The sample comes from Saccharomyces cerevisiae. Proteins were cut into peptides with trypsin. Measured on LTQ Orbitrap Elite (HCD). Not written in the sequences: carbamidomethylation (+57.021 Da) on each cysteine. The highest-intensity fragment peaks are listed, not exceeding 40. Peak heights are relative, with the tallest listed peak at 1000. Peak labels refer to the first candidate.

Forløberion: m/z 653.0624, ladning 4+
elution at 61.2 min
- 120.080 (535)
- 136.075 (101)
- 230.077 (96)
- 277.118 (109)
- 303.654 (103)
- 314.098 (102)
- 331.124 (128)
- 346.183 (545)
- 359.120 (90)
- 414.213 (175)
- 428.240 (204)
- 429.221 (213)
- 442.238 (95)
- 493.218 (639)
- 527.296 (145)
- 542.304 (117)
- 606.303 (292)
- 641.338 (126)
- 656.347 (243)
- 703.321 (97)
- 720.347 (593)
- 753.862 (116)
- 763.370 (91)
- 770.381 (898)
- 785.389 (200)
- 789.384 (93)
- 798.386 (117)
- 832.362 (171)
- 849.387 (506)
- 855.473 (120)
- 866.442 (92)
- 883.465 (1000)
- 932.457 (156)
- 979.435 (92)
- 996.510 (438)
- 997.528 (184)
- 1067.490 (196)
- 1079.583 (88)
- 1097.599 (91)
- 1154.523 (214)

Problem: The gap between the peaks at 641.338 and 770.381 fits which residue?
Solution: For a gap of 129.043, the match is glutamate (E), with residue mass 129.043.

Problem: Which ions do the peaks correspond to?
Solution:
346.183: y3 +GNR
493.218: y4 +M[+15.9949]
606.303: y5 +L
303.654: y5(2+)
720.347: y6 +N
849.387: y7 +E
1067.490: y9 +AF
1154.523: y10 +S
414.213: b3 +YIH
527.296: b4 +L
641.338: b5 +N
770.381: b6 +E
883.465: b7 +L
442.238: b7(2+)
1097.599: b9 +LT
429.221: y4-CH4SO
542.304: y5-CH4SO
656.347: y6-CH4SO
703.321: y6-NH3
785.389: y7-CH4SO
832.362: y7-NH3
932.457: y8-CH4SO
979.435: y8-NH3
866.442: b7-NH3
1079.583: b9-H2O
798.386: b14-H2O(2+)
855.473: a7
230.077: internal ND
277.118: internal FE
331.124: internal TND
359.120: internal NDE
120.080: imm F
136.075: imm Y

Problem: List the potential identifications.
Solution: YIHLNELLTNDESAFENLM[+15.9949]GNR
How sure: confident
Lower-ranked matches: n/a

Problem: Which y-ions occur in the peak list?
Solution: y3, y4, y5, y6, y7, y9 and y10.